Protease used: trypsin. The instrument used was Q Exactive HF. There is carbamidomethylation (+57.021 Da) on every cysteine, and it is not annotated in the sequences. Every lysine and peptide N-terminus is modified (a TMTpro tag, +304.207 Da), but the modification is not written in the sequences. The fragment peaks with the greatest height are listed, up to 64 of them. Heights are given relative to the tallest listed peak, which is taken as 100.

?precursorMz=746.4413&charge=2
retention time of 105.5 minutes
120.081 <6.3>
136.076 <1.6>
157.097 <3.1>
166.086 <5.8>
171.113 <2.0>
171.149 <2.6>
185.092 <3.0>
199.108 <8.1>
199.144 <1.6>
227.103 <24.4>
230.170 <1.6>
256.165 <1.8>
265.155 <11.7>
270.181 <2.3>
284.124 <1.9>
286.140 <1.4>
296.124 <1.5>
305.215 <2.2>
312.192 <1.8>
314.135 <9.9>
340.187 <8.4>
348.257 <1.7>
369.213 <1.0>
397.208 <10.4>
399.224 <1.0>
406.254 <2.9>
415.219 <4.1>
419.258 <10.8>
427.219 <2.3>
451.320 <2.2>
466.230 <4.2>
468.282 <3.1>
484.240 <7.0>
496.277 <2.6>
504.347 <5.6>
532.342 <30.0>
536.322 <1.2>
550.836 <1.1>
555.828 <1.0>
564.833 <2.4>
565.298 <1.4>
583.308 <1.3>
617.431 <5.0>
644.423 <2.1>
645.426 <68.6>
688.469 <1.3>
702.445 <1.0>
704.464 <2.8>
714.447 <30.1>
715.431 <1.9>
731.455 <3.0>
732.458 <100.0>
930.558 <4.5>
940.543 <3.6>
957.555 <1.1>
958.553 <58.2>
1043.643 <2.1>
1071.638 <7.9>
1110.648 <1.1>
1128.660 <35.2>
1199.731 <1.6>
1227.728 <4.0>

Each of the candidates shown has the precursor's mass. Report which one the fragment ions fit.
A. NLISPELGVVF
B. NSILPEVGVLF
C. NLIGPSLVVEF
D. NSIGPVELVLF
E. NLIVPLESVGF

Choice A (NLISPELGVVF).

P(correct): 99%
Fragment annotation:
- 166.086: y1
- 265.155: y2
- 419.258: b1
- 532.342: b2
- 645.426: b3
- 732.458: b4
- 958.553: b6
- 1071.638: b7
- 1128.660: b8
- 1227.728: b9
- 714.447: b4-H2O
- 715.431: b4-NH3
- 940.543: b6-H2O
- 1110.648: b8-H2O
- 504.347: a2
- 617.431: a3
- 704.464: a4
- 930.558: a6
- 1043.643: a7
- 1199.731: a9
- 157.097: internal GV
- 171.113: internal LG
- 171.149: internal VV-CO
- 185.092: internal SP
- 199.108: internal PE-CO
- 199.144: internal VV
- 227.103: internal PE
- 256.165: internal GVV
- 270.181: internal LGV
- 296.124: internal SPE-H2O
- 314.135: internal SPE
- 340.187: internal PEL
- 397.208: internal PELG
- 399.224: internal ELGV
- 427.219: internal ISPE
- 496.277: internal PELGV
- 120.081: Imm-F
- 305.215: whole tag